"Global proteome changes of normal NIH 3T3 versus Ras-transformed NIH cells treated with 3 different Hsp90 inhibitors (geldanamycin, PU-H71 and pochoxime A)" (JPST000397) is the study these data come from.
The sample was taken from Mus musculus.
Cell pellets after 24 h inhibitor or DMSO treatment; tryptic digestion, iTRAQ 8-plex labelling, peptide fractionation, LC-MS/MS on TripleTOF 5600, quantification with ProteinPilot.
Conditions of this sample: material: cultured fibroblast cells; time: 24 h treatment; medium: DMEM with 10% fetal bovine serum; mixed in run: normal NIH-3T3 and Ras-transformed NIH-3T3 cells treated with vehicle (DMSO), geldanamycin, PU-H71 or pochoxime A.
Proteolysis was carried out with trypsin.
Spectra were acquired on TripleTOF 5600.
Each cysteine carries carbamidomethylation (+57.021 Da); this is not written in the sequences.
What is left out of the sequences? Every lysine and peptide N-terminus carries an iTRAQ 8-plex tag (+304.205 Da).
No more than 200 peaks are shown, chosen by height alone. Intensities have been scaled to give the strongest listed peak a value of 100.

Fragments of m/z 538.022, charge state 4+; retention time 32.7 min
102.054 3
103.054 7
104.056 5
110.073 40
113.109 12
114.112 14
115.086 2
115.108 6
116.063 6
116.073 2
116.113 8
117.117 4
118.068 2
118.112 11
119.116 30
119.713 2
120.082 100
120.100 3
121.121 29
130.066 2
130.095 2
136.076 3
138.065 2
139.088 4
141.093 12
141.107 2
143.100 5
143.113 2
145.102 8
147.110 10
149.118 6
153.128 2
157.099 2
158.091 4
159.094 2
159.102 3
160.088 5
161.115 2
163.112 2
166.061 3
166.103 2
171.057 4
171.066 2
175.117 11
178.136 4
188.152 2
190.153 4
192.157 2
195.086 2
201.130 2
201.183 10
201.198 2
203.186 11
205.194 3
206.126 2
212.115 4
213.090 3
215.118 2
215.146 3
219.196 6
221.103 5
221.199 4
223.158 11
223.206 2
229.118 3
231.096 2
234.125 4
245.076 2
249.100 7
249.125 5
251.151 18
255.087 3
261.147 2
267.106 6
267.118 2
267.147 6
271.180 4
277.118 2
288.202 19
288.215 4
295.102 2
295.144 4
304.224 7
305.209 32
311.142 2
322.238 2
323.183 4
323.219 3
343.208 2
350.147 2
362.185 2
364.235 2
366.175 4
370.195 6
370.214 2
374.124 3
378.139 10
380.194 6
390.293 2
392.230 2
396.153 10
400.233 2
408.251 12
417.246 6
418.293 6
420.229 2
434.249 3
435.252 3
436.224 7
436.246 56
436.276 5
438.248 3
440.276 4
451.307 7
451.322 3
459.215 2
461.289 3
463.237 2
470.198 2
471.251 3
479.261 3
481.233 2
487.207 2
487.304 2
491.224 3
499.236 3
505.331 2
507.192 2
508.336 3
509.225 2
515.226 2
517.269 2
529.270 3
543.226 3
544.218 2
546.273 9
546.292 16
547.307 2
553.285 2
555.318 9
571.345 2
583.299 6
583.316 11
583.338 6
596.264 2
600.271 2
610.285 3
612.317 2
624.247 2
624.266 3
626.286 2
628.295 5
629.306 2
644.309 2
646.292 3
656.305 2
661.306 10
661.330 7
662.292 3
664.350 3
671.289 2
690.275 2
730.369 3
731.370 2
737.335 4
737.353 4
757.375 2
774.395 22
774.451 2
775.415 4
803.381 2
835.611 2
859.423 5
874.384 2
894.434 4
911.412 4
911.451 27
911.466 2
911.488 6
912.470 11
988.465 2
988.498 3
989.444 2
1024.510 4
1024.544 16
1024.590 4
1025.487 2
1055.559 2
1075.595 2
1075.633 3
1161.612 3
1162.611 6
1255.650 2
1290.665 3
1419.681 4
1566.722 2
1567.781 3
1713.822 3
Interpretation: MFFEEHLHLDEEIR
Match confidence: confident
PTMs: only the fixed ones; Molecular formula: C90[13C]7H145N24[15N]O28S; Matched intensity: 42%; From protein: Acireductone dioxygenase (Adi1, Q99JT9); Residues: 83-96; Protein's organism: Mus musculus; Precursor neutral mass: 2148.059 Da
Fragment matches:
175.12 y1
288.20 y2
417.25 y3
546.29 y4
661.31 y5
774.40 y6
911.45 y7
1024.54 y8
1161.61 y9
1290.67 y10
1419.68 y11
1566.72 y12
1713.82 y13
436.25 b1
583.32 b2
859.42 b4
988.47 b5
158.09 y1-NH3
271.18 y2-NH3
529.27 y4-NH3
757.38 y6-NH3
894.43 y7-NH3
408.25 a1
555.32 a2
364.24 internal-LHL
366.18 internal-HLD
378.14 internal-EEH-H2O
380.19 internal-EHL
396.15 internal-EEH
479.26 internal-LHLD
102.05 imm. E
110.07 imm. H
305.21 cleaved tag
113.11 tag reporter
114.11 tag reporter
115.11 tag reporter
116.11 tag reporter
117.12 tag reporter
118.11 tag reporter
119.12 tag reporter
121.12 tag reporter